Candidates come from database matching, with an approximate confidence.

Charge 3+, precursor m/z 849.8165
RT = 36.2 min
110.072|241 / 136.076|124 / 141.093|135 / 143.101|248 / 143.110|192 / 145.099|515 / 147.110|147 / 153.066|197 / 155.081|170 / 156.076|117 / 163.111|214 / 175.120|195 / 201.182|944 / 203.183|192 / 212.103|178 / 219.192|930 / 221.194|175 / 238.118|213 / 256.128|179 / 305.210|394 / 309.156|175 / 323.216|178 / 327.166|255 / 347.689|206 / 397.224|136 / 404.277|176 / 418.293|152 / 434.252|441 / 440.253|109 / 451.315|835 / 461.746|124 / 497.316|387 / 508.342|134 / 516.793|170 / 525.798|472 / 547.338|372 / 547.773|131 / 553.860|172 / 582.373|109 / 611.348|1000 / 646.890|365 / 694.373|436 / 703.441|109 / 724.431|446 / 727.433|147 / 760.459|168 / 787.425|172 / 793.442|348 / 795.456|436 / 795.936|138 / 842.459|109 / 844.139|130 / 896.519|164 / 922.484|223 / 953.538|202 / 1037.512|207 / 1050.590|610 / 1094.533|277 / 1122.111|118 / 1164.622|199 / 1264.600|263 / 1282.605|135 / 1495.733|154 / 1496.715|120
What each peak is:
451.315 → y1
727.433 → y3
842.459 → y4
497.316 → b3++
553.860 → b4++
582.373 → b5++
646.890 → b6++
703.441 → b7++
760.459 → b8++
844.139 → parent-NH3+++
Top hit: [iTRAQ8plex]-K[iTRAQ8plex]QQIGELNADDFEK[iTRAQ8plex]
Estimated probability: 0.90
Chemical formula: C91[13C]21H183N28[15N]3O35; Calculated monoisotopic mass: 2546.4108 Da; Cleavages seen: 9 of 13; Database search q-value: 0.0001; Precursor neutral mass: 2546.428 Da; Cleavage: one end was not made by the enzyme

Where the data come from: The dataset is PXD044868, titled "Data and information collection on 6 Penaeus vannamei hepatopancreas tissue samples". Derived from Penaeus vannamei. Hepatopancreas protein extraction, iTRAQ labelling of pooled subgroups (3 per group), LC-MS/MS on a Q Exactive HF. Sample details: material: hepatopancreas; treatment: white spot syndrome virus infection; time: 12 h post infection. The digest was prepared with trypsin. Source instrument: Q Exactive HF.